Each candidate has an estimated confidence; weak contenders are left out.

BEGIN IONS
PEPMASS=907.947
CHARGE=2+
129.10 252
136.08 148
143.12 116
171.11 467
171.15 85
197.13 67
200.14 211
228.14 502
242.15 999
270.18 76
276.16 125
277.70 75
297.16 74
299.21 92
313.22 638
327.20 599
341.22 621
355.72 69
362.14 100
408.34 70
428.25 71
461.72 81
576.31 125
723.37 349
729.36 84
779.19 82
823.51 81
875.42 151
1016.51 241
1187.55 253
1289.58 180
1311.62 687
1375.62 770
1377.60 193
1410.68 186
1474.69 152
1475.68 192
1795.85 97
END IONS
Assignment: IGAVVSTTDTM[+15.9949]FSNVEK - 0.99
PTMs: oxidation on M11; Formula: C77H127N19O29S; Share of listed intensity explained: 77%; Bond coverage: 8 of 16; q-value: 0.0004; Organism: Enterobacter cloacae
Ion assignments:
  129.10 y1-H2O
  143.12 a2
  171.11 b2
  228.14 int GAV
  242.15 b3
  270.18 int AVV
  276.16 y2
  313.22 a4
  327.20 int GAVV
  341.22 b4
  576.31 y5
  723.37 y6
  729.36 y13-NH3 2+
  1187.55 y10
  1311.62 y12-CH4SO
  1375.62 y12
  1410.68 y13-CH4SO
  1474.69 y13
  1475.68 y13 13C

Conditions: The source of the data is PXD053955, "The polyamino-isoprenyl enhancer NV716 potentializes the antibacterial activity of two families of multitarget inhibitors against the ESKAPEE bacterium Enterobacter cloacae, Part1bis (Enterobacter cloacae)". Biological source: Enterobacter cloacae. The sample: strain: ATCC 23355; material: cell lysate; extract: streptavidin enrichment of click-labelled proteins. Proteolytic enzyme: trypsin. MS/MS acquired on Q Exactive Plus. The software merged each recognised isotope cluster into one peak at charge 1.